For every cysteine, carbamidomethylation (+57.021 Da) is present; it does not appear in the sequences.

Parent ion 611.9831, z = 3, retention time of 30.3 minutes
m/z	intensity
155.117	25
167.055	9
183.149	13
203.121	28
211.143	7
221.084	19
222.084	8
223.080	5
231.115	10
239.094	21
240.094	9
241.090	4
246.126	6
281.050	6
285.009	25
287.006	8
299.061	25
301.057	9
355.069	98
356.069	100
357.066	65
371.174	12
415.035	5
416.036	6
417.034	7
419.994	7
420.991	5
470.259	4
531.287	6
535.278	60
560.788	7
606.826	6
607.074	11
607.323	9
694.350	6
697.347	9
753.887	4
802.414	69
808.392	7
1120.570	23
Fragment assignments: y5 at 531.29, y6 +Y at 694.35, y7 +N at 808.39, y10 +PSK at 1120.57, y10^2 at 560.79, y12^2 +CL at 697.35, y13^2 +I at 753.89, y14^2 +P at 802.41, y14^3 at 535.28, b2 +VM at 231.12, a2 at 203.12, int PIC at 371.17
ID: VMPICLPSKNYAEVGR (90%)
PTMs: only the fixed ones
Monoisotopic mass: 1832.9277 Da
Explained intensity: 32%
Bond coverage: 7 of 15
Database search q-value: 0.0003

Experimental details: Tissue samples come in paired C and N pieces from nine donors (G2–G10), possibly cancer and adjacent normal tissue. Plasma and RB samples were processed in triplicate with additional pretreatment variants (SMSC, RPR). Conditions of this sample: material: plasma. Digestion was done with trypsin. Acquired with HCD fragmentation.